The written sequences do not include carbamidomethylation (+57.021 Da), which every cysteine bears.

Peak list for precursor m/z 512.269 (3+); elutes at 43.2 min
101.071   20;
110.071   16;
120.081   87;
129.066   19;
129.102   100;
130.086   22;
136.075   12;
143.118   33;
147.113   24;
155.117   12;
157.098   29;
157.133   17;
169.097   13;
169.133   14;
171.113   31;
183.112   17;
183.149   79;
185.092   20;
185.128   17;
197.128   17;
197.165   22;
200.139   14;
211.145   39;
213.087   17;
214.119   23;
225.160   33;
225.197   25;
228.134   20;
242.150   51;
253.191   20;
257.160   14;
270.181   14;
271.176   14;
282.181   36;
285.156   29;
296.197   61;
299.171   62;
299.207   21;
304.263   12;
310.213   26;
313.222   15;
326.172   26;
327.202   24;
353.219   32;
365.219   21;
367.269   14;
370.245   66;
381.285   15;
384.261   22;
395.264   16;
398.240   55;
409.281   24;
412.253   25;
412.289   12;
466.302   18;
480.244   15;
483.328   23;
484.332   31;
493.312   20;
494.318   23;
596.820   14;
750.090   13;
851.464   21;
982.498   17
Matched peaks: a2 101.071; immonium F 120.081; b2 129.066; y1-H2O 129.102; y1-NH3 130.086; y1 147.113; y3^2 183.112; a3 200.139; b3 228.134; y3 365.219; y4 480.244; y11^2 596.820; y8 851.464; y9 982.498
Interpretation: AGVDPLMTAAKDFAK
Posterior probability: 95%
Elemental formula: C68H111N17O21S | Theoretical neutral mass: 1533.7861 Da | Bond coverage: 8 of 14 | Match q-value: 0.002 | Neutral mass: 1533.785 Da | Residues whose order the peaks leave open: A1-G2, P5-L6, T8-K11, F13-A14

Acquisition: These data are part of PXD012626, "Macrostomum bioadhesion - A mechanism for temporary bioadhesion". The sample analysed here came from Macrostomum lignano. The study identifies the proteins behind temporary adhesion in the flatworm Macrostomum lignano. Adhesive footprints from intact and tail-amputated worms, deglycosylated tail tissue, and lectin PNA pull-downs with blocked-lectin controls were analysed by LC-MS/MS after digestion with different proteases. Sample conditions: strain: DV1. Protein digestion was performed with trypsin. The fragmentation method was HCD, and the measurements were made on Q Exactive.